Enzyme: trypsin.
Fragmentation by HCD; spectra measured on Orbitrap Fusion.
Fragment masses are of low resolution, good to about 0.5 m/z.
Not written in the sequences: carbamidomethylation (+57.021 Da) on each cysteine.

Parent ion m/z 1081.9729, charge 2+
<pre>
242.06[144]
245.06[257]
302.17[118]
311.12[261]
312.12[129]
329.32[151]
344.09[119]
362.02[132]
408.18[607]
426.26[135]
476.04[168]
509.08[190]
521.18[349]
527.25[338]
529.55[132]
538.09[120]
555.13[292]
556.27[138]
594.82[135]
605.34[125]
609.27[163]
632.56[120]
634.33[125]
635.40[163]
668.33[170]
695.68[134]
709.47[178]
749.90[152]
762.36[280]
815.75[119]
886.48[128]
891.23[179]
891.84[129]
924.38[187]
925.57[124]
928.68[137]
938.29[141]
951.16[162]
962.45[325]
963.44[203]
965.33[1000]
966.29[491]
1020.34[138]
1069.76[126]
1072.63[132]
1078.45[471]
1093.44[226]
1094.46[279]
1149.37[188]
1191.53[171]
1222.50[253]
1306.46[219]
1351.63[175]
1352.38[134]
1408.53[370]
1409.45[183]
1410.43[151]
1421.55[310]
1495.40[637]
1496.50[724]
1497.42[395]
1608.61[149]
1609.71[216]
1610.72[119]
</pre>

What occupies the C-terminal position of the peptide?
That is arginine (R).

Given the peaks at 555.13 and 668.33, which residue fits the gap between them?
gap=113.20; residue=leucine or isoleucine (L/I); residue mass=113.08

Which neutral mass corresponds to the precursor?
Take the m/z, subtract 1.00728, multiply what remains by 2, and you get 2161.931 Da.

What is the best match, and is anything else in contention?
EDYFISGEEMAEQLNMTR (0.99)

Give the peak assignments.
521.18  y4
634.33  y5
762.36  y6
891.23  y7
962.45  y8
1093.44  y9
1222.50  y10
1351.63  y11
1408.53  y12
1495.40  y13
1608.61  y14
245.06  b2
408.18  b3
555.13  b4
668.33  b5
527.25  a4
556.27  b4+i
963.44  y8+i
1409.45  y12+i
1496.50  y13+i

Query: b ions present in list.
b2, b3, b4 and b5.

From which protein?
Bifunctional ligase/repressor BirA (birA, D6GRD8), residues 18 to 35.

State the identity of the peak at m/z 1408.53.
The peak at m/z 1408.53 belongs to y12, i.e. the last 12 residues (GEEMAEQLNMTR), charge 1+.

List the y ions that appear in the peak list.
y4, y5, y6, y7, y8, y9, y10, y11, y12, y13 and y14.